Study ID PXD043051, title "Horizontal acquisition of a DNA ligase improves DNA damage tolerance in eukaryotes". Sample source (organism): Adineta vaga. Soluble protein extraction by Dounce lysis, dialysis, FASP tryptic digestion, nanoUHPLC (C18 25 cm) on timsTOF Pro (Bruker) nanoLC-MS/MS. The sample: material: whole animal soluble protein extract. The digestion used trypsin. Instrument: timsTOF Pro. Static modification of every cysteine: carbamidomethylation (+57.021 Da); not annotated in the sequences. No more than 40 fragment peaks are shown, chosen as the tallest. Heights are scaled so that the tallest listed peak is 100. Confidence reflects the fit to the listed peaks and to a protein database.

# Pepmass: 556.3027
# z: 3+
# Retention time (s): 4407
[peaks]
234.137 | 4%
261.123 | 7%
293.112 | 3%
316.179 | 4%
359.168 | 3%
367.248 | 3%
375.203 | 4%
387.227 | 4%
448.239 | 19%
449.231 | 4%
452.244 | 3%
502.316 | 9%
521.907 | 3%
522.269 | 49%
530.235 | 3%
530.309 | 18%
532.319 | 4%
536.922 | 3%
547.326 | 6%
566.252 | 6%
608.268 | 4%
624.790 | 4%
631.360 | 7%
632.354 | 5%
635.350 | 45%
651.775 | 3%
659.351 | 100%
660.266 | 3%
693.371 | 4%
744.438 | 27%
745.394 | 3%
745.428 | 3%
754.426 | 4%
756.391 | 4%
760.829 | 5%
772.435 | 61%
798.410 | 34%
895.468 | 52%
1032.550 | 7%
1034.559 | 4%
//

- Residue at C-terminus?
  Arginine, i.e. R.

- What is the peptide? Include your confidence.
  RPLYEIPYLFEAR
Match probability: 99%
Close rivals: -

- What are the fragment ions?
  internal PY	261.123
internal YE	293.112
b(3)	367.248
y(3)	375.203
y(7)^2+	448.239
a(4)	502.316
y(4)	522.269
b(4)	530.309
a(5)	631.360
y(5)	635.350
b(5)	659.351
a(6)	744.438
b(6)-18	754.426
b(6)	772.435
y(6)	798.410
y(7)	895.468
b(8)	1032.550

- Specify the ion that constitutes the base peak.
  The peak at m/z 659.351 is the ion b(5), which here means the first 5 residues (RPLYE), charge 1+.

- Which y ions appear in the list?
  y3, y4, y5, y6 and y7.

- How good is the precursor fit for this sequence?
  The m/z calculates to 556.3032, so the error is -1.0 ppm.

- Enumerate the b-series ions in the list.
  b3, b4, b5, b6 and b8.